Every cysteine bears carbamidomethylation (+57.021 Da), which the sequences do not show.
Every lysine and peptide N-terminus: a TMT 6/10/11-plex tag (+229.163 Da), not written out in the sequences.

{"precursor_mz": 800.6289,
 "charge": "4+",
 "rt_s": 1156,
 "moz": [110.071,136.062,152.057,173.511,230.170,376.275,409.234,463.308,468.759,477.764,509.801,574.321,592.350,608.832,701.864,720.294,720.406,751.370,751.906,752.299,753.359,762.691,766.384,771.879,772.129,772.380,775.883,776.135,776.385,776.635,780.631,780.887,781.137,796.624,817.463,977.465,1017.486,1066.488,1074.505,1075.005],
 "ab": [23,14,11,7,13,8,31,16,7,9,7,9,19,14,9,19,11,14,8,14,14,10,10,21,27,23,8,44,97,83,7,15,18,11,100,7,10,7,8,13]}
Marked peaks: 376.275 -> y1, 463.308 -> y2, 592.350 -> y3, 720.406 -> y4, 817.463 -> y5, 409.234 -> y5^2, 477.764 -> y6^2, 509.801 -> b5^2, 574.321 -> b6^2, 468.759 -> y6-18^2, 608.832 -> b7-98^2, 701.864 -> b9-98^2, 766.384 -> b10-98^2, 1017.486 -> b15-98^2, 1074.505 -> b16-98^2, 776.135 -> p-98^4, 110.071 -> imm H, 230.170 -> cleaved tag, 776.385 -> p-98^4+i, 776.635 -> p-98^4+2i, 1075.005 -> b16-98^2+i
Best candidate: EKSSQES[Phospho]GEETGSQENHPQESK (0.95)
PTMs: phosphorylation on S7
Molecular formula: C119[13C]12H211N33[15N]3O54P
Theoretical neutral mass: 3198.4923 Da
Backbone bonds with an ion: 8 of 21
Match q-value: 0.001
Protein: Secretogranin-1 (CHGB, P05060)
Neutral mass: 3198.486 Da
Order not fixed by the main ion series: E1-Q5, S7-N16

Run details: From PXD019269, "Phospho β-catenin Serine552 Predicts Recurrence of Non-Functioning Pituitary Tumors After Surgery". Sample from Homo sapiens. Sample conditions: material: pituitary tumour tissue; clinical group: non-functioning pituitary tumour; extract: TiO2 phosphopeptide enrichment; tmt channels: non-invasive/non-recurrent (126), invasive (127, 129), recurrent (130); fraction: bRPLC fraction 9. Proteolytic enzyme: trypsin. Which instrument and fragmentation? LTQ Orbitrap and HCD.